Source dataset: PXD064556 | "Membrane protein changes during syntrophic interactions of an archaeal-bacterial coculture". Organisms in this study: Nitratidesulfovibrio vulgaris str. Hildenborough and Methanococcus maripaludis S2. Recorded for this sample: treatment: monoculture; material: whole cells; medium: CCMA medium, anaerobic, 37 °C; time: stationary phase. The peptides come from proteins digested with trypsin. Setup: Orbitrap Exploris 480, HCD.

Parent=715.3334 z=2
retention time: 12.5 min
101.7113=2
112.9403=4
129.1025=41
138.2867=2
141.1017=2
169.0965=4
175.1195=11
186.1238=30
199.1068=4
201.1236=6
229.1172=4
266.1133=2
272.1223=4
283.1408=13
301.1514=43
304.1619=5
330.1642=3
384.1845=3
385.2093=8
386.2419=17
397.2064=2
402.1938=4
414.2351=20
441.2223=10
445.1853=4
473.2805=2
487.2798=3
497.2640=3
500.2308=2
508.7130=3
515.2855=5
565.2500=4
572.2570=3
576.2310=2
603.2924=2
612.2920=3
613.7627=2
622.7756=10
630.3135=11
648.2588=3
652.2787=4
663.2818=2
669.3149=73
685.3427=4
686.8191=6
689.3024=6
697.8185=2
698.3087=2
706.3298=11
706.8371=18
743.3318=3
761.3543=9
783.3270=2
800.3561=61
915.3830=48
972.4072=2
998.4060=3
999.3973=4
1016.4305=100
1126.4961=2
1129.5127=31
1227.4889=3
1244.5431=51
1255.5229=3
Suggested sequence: GKDITDMPMHER
Reliability: 99%
Close rivals: none in contention
Molecular formula: C58H96N18O20S2 | Precursor error: +2.3 ppm | Backbone bonds with an ion: 11 of 11 | From protein: ABC transporter ATP-binding protein (MMP1168, Q6LY25) | Position in protein: 64-75 | Taxon: Methanococcus maripaludis | Observed mass: 1428.652 Da | Residues whose order the peaks leave open: none
Assigned peaks:
* 175.1195 = y_1+
* 304.1619 = y_2+
* 441.2223 = y_3+
* 572.2570 = y_4+
* 669.3149 = y_5+
* 800.3561 = y_6+
* 915.3830 = y_7+
* 1016.4305 = y_8+
* 508.7130 = y_8++
* 1129.5127 = y_9+
* 1244.5431 = y_10+
* 622.7756 = y_10++
* 686.8191 = y_11++
* 186.1238 = b_2+
* 301.1514 = b_3+
* 414.2351 = b_4+
* 515.2855 = b_5+
* 630.3135 = b_6+
* 761.3543 = b_7+
* 1126.4961 = b_10+
* 783.3270 = y_6-NH3+
* 999.3973 = y_8-NH3+
* 613.7627 = y_10-H2O++
* 169.0965 = b_2-NH3+
* 283.1408 = b_3-H2O+
* 397.2064 = b_4-NH3+
* 612.2920 = b_6-H2O+
* 743.3318 = b_7-H2O+
* 972.4072 = b_9-NH3+
* 386.2419 = a_4+
* 706.3298 = precursor-H2O++
* 201.1236 = int. DI-CO
* 229.1172 = int. DI
* 330.1642 = int. DIT
* 706.8371 = precursor-H2O++ iso1